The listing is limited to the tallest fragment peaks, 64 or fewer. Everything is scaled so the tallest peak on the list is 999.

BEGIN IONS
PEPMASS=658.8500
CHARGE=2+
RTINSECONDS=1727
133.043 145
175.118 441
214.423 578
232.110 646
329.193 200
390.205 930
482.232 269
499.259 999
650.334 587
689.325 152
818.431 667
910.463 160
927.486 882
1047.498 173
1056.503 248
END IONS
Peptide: RINDITVDQSR
Confidence: 90%
Runners-up: none in contention
Modified residues: none; Backbone bonds with an ion: 4 of 10; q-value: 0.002; Order not fixed by the main ion series: R1-I2, N3-D4, I5-D8, Q9-S10
Fragment annotation: 175.118 [y1+] | 390.205 [y3+] | 482.232 [b4-NH3+] | 499.259 [b4+] | 650.334 [precursor-NH3++] | 818.431 [y7+] | 910.463 [b8-NH3+] | 927.486 [b8+] | 1047.498 [y9+]

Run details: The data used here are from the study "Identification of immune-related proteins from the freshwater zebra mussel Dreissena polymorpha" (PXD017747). The origin of the sample is Dreissena polymorpha. Peptides were generated by digestion with trypsin. Acquired on Q Exactive HF.